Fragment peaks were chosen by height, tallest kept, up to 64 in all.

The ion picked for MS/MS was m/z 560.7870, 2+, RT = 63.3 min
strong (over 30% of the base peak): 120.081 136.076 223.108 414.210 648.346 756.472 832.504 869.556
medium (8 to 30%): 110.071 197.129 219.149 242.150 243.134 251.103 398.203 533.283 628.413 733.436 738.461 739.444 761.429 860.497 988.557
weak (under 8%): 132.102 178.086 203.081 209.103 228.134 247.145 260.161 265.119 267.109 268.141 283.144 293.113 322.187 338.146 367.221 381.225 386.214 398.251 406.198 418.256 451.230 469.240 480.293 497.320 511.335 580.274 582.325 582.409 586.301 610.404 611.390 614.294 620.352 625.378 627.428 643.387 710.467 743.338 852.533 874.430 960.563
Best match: VFYELAHEL
Conf.: 0.98
PTMs: none | Calculated mass: 1119.5601 Da | Precursor mass error: -0.5 ppm | Order not fixed by the main ion series: V1-F2, Y3-E4, H7-E8
Assigned peaks:
  132.102 y1
  398.203 y3
  469.240 y4
  582.325 y5
  874.430 y7
  247.145 b2
  243.134 y2-H2O
  451.230 y4-H2O
  219.149 a2
  322.187 internal LAH
  338.146 internal AHE
  406.198 internal YEL
  110.071 immonium H
  120.081 immonium F
  136.076 immonium Y

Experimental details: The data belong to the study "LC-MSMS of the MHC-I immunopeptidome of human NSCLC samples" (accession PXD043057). Species sampled: Homo sapiens. Peptides analyzed as is, no protease digest. The instrument used was orbitrap.